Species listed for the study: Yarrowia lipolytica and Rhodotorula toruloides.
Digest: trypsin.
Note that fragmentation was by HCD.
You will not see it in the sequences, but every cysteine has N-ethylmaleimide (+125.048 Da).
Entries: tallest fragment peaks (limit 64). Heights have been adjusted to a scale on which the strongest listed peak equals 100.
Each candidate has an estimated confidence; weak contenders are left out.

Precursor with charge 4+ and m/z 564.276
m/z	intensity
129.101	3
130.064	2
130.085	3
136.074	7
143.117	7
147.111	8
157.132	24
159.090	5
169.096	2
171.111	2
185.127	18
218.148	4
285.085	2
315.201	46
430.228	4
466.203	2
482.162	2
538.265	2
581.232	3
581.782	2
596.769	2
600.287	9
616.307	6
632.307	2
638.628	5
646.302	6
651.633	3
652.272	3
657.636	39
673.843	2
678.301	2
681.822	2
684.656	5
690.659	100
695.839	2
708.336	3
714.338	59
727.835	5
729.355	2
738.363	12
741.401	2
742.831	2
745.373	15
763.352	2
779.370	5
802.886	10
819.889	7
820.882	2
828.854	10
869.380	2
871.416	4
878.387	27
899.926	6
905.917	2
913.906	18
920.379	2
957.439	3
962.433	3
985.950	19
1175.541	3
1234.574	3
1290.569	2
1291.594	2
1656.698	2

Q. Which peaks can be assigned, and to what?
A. y1 +K = 147.111, y2 +A = 218.148, y3 +P = 315.201, y4 +D = 430.228, y5 +W = 616.307, y6 +Y = 779.370, y11 = 1234.574, y12^2+ +R = 695.839, y13^2+ +V = 745.373, y14^2+ +D = 802.886, y15^2+ +H = 871.416, y16^2+ +G = 899.926, y16^3+ = 600.287, y17^2+ +D = 957.439, y17^3+ = 638.628, y18^2+ +G = 985.950, y18^3+ = 657.636, y19^3+ +V = 690.659, y20^3+ +A = 714.338, b2 +LA = 185.127, b14^2+ = 673.843, b15^2+ +E = 738.363, b16^2+ +Y = 819.889, y1-H2O = 129.101, y1-NH3 = 130.085, b7-H2O = 632.307, b15-H2O^2+ = 729.355, a2 = 157.132, internal AV-CO = 143.117, internal PA = 169.096, internal AV = 171.111, imm Y = 136.074, imm W = 159.090

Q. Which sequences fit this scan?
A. LAVGDGHDVRPAASEYWDPAK
Reliability: 99%

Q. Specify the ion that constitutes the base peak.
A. The annotation at m/z 690.659 is y19^3+, which stands for the last 19 residues (VGDGHDVRPAASEYWDPAK), charge 3+.

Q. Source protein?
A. Carbamoyl phosphate synthase arginine-specific small chain (FGENESH: predicted gene_3.481, A0A0K3C8U1, Rhodotorula toruloides), residues 179 to 199.

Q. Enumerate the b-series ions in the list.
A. b2, b14, b15 and b16.

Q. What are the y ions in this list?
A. y1, y2, y3, y4, y5, y6, y11, y12, y13, y14, y15, y16, y17, y18, y19 and y20.